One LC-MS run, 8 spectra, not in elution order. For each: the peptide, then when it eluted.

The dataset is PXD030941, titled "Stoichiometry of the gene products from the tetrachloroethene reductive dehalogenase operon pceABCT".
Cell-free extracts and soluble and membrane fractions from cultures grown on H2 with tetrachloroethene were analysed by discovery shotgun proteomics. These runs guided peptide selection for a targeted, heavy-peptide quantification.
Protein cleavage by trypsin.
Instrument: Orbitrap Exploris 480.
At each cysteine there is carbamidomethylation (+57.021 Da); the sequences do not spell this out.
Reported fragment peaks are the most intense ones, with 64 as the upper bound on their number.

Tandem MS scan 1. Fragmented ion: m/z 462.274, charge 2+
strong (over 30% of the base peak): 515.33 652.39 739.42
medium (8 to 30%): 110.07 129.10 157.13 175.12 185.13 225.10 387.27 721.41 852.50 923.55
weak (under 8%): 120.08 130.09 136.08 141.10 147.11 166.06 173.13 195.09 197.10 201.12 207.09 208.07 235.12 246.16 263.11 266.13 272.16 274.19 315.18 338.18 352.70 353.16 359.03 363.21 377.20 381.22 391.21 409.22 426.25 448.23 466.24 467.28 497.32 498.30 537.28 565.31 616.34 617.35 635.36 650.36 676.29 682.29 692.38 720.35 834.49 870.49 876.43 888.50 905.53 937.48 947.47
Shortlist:
- ALSHQLVR [near certain]
Peak annotations:
739.42 → y6
652.39 → y5
515.33 → y4
157.13 → a2
110.07 → imm. H
852.50 → y7
721.41 → y6-18
175.12 → y1
225.10 → internal SH
185.13 → b2
387.27 → y3
353.16 → internal SHQ
498.30 → y4-17
466.24 → internal LSHQ
173.13 → internal LS-28
197.10 → internal SH-28
274.19 → y2
409.22 → b4
650.36 → b6
497.32 → y4-18
266.13 → internal HQ
381.22 → a4
537.28 → b5
834.49 → y7-18
391.21 → b4-18
201.12 → internal LS
635.36 → y5-17
207.09 → internal SH-18
338.18 → internal LSH
272.16 → b3
Eluted at 37.7 min

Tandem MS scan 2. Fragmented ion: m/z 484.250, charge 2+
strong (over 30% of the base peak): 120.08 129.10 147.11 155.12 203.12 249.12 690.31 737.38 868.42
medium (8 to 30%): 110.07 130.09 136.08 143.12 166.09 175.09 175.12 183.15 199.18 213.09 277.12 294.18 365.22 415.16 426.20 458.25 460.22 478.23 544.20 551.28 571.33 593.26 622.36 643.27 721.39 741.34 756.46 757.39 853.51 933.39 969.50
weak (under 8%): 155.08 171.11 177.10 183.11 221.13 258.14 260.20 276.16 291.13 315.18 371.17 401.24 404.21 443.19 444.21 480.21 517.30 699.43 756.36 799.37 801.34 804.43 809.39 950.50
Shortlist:
- VMDGTVAFK [near certain]
Peak annotations:
120.08 → imm. F
737.38 → y7
203.12 → a2
129.10 → y1-18
868.42 → y8
147.11 → y1
622.36 → y6
130.09 → y1-17
365.22 → y3
294.18 → y2
426.20 → y8-17^2+
258.14 → internal GTV
Eluted at 50.7 min

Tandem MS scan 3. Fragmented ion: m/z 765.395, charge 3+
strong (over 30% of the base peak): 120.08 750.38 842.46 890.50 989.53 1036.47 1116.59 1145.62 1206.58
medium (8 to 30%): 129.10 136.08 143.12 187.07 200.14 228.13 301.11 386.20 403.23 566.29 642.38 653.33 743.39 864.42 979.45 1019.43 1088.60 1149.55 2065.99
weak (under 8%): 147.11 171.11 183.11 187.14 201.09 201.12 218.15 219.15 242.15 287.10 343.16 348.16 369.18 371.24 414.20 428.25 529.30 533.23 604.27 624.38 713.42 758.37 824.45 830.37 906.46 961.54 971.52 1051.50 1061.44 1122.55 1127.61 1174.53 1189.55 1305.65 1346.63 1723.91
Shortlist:
- GKIETIAEFVGLGDNPSYGQAK [near certain]
Peak annotations:
750.38 → y7
1036.47 → y10
1206.58 → y12
989.53 → b9
120.08 → imm. F
842.46 → b8
1145.62 → b11
864.42 → y8
200.14 → y2-18
403.23 → y4
979.45 → y9
653.33 → y6
566.29 → y5
136.08 → imm. Y
129.10 → y1-18
386.20 → y4-17
1149.55 → y11
228.13 → internal GLG
143.12 → internal GL-28
1019.43 → y10-17
1088.60 → b10
642.38 → b6
147.11 → y1
971.52 → b9-18
1189.55 → y12-17
218.15 → y2
824.45 → b8-18
713.42 → b7
1127.61 → b11-18
343.16 → internal GLGD
348.16 → internal AEF
961.54 → a9
171.11 → internal GL
529.30 → b5
201.09 → internal AE
624.38 → b6-18
1305.65 → y13
604.27 → internal PSYGQA
428.25 → b4
533.23 → internal PSYGQ
201.12 → y2-17
287.10 → internal GDN
Eluted at 65.8 min

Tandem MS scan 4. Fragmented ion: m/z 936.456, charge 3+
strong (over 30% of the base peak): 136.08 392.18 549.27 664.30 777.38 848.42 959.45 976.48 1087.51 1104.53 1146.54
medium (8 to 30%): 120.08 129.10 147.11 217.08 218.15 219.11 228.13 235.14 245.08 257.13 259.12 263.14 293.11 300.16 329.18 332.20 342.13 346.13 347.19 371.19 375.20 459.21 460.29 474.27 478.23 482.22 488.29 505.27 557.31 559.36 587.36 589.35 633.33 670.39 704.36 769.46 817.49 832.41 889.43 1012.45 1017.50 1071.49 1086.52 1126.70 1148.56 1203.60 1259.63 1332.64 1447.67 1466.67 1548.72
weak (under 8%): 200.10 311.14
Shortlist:
- VYELQAQGQELTDEVQQAIDAMEAK [near certain]
Peak annotations:
848.42 → y8
664.30 → y6
1104.53 → y10
976.48 → y9
777.38 → y7
1087.51 → y10-17
1146.54 → b10
392.18 → b3
959.45 → y9-17
136.08 → imm. Y
549.27 → y5
704.36 → b6
1203.60 → y11
832.41 → b7
263.14 → b2
235.14 → a2
478.23 → y4
633.33 → b5
1086.52 → y10-18
218.15 → y2
505.27 → b4
1017.50 → b9
1548.72 → y14
1447.67 → y13
245.08 → internal DE
147.11 → y1
346.13 → internal TDE
217.08 → internal TD
347.19 → y3
129.10 → y1-18
293.11 → internal YE
1259.63 → b11
1332.64 → y12
329.18 → y3-18
459.21 → internal ELTD
228.13 → internal VQ
371.19 → internal ELQ
889.43 → b8
300.16 → internal AID
257.13 → internal QQ
200.10 → internal QA
Eluted at 76.5 min

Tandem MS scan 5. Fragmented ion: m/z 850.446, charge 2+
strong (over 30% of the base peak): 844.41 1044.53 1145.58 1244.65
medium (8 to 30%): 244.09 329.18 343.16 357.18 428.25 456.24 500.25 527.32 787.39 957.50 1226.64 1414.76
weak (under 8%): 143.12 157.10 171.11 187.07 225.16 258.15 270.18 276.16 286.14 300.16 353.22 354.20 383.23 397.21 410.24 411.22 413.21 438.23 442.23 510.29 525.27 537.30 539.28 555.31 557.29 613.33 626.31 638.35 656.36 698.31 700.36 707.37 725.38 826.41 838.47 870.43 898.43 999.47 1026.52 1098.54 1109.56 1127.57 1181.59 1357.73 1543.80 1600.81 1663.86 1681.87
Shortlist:
- VGEGIVTSIGSSLSHEK [near certain]
Peak annotations:
1145.58 → y11
1244.65 → y12
844.41 → y8
1044.53 → y10
428.25 → a5
957.50 → y9
456.24 → b5
343.16 → b4
1414.76 → y14
500.25 → y4
357.18 → internal GEGI
244.09 → internal GEG
787.39 → y7
1226.64 → y12-18
527.32 → a6
1127.57 → y11-18
413.21 → y3
700.36 → y6
555.31 → b6
438.23 → b5-18
1357.73 → y13
187.07 → internal GE
638.35 → b7-18
613.33 → y5
157.10 → b2
286.14 → b3
1600.81 → y16
826.41 → y8-18
270.18 → internal GIV
725.38 → b8-18
1026.52 → y10-18
143.12 → internal GI-28
300.16 → internal EGI
1543.80 → y15
537.30 → b6-18
258.15 → a3
276.16 → y2
838.47 → b9-18
656.36 → b7
171.11 → internal GI
Eluted at 58.2 min

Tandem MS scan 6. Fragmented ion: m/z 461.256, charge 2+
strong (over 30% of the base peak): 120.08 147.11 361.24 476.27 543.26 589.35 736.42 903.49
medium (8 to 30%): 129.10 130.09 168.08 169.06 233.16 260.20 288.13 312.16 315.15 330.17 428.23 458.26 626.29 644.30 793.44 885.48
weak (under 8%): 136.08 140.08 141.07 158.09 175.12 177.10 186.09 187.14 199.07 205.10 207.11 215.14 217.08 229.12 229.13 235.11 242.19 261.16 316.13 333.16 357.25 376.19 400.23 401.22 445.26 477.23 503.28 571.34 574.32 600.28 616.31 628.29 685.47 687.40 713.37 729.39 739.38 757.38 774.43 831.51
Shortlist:
- QGFLDTLK [near certain]
Peak annotations:
476.27 → y4
120.08 → imm. F
589.35 → y5
147.11 → y1
543.26 → b5-18
361.24 → y3
736.42 → y6
644.30 → b6-18
130.09 → y1-17
793.44 → y7
129.10 → y1-18
260.20 → y2
169.06 → b2-17
168.08 → b2-18
458.26 → y4-18
330.17 → internal LDT
428.23 → b4-18
233.16 → internal FL-28
312.16 → internal LDT-18
315.15 → b3-18
187.14 → internal TL-28
757.38 → b7-18
316.13 → b3-17
177.10 → internal GF-28
217.08 → internal DT
571.34 → y5-18
186.09 → b2
215.14 → internal TL
333.16 → b3
376.19 → internal FLD
261.16 → internal FL
158.09 → a2
477.23 → internal FLDT
229.12 → internal LD
242.19 → y2-18
205.10 → internal GF
199.07 → internal DT-18
Eluted at 58.6 min

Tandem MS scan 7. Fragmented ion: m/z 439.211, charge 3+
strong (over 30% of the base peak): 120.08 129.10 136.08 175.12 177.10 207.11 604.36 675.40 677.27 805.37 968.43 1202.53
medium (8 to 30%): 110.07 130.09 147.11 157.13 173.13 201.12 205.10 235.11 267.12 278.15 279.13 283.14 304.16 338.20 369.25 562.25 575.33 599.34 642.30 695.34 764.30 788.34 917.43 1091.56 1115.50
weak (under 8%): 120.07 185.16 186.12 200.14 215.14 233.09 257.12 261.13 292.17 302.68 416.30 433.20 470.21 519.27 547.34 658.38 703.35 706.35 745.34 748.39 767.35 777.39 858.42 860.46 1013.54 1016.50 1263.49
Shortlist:
- LSFYKDEEER [near certain]
Peak annotations:
136.08 → imm. Y
805.37 → y6
968.43 → y7
677.27 → y5
207.11 → internal SF-28
120.08 → imm. F
175.12 → y1
1202.53 → y9
1115.50 → y8
562.25 → y4
304.16 → y2
173.13 → a2
235.11 → internal SF
788.34 → y6-17
201.12 → b2
292.17 → internal YK
433.20 → y3
Eluted at 45.5 min

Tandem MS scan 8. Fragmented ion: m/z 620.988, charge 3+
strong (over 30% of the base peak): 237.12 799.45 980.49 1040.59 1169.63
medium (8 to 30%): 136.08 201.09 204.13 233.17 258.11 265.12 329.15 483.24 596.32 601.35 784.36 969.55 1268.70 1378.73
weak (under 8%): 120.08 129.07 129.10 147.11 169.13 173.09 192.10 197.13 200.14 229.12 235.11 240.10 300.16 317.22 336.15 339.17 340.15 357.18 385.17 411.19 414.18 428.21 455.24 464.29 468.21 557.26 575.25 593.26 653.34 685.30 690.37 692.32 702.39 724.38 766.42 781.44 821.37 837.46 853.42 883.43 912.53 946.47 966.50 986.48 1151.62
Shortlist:
- TYAEQVEAGLPTHFIGK [near certain]
Peak annotations:
799.45 → y7
237.12 → a2
1169.63 → y11
1040.59 → y10
969.55 → y9
265.12 → b2
329.15 → internal AEQ
1268.70 → y12
136.08 → imm. Y
596.32 → internal PTHFI
483.24 → internal PTHF
258.11 → internal EQ
601.35 → y5
204.13 → y2
201.09 → internal AE
464.29 → y4
912.53 → y8
1151.62 → y11-18
653.34 → internal PTHFIG
120.08 → imm. F
702.39 → y6
781.44 → y7-18
336.15 → b3
428.21 → internal AEQV
339.17 → internal EQV-18
240.10 → internal EQ-18
593.26 → b5
317.22 → y3
129.10 → y1-18
173.09 → internal AE-28
147.11 → y1
357.18 → internal EQV
229.12 → internal VE
690.37 → y13-17^2+
821.37 → b7
692.32 → b6
455.24 → internal HFIG
235.11 → internal YA
300.16 → internal VEA
575.25 → b5-18
129.07 → internal AG
Eluted at 60.2 min